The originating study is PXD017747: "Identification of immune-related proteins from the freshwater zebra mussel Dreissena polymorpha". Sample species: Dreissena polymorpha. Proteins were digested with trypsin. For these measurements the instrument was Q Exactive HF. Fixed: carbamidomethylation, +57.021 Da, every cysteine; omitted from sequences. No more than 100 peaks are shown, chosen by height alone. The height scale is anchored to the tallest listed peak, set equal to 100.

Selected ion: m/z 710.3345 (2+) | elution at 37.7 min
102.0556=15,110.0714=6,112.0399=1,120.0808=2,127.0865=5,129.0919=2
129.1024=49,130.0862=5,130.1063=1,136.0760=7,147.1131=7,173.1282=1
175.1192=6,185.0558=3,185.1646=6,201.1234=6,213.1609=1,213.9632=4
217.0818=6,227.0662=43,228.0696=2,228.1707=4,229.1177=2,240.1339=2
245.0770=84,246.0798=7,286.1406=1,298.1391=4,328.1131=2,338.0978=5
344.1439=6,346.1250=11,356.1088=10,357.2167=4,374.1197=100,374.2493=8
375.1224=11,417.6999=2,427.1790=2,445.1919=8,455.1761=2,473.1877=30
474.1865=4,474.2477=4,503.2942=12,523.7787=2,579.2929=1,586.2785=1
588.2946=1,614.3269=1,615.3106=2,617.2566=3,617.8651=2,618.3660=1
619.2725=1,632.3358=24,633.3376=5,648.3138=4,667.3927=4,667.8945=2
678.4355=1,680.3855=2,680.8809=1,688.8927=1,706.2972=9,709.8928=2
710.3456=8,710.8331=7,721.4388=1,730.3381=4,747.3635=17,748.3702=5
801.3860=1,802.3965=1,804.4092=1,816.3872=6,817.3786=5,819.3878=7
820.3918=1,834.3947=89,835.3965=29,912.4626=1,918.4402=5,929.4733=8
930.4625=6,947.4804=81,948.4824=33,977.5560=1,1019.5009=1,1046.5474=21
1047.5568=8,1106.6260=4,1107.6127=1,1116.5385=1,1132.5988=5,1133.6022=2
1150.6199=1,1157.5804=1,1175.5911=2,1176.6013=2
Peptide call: (+42.01)-SDEVISDEERAK
Posterior probability: 99%
Modifications: acetylation on the N-terminus
Formula: C57H94N16O26
Monoisotopic mass: 1418.6525 Da
Error: +1.4 ppm
Stretches of unproven order: S1-D2, R10-A11
Matched peaks: a1 (102.0556), y1-H2O (129.1024), y1-NH3 (130.0862), y1-H2O M+1 (130.1063), y1 (147.1131), VI-CO internal (185.1646), y2-NH3 (201.1234), VI internal (213.1609), a2 (217.0818), b2-H2O (227.0662), b2-H2O M+1 (228.0696), EV internal (229.1177), b2 (245.0770), b2 M+1 (246.0798), DEV internal (344.1439), a3 (346.1250), b3-H2O (356.1088), b3 (374.1197), y3 (374.2493), b3 M+1 (375.1224), y7^2 (417.6999), a4 (445.1919), b4-H2O (455.1761), b4 (473.1877), b4 M+1 (474.1865), y8^2 (474.2477), y4 (503.2942), y9^2 (523.7787), y10-H2O^2 (579.2929), y10^2 (588.2946), y5-H2O (614.3269), y5-NH3 (615.3106), y5 (632.3358), y5 M+1 (633.3376), y6-NH3 (730.3381), y6 (747.3635), y6 M+1 (748.3702), y7-H2O (816.3872), y7 (834.3947), y7 M+1 (835.3965), y8-H2O (929.4733), y8 (947.4804), y8 M+1 (948.4824), y9 (1046.5474), y9 M+1 (1047.5568), y10-H2O (1157.5804), y10 (1175.5911), y10 M+1 (1176.6013)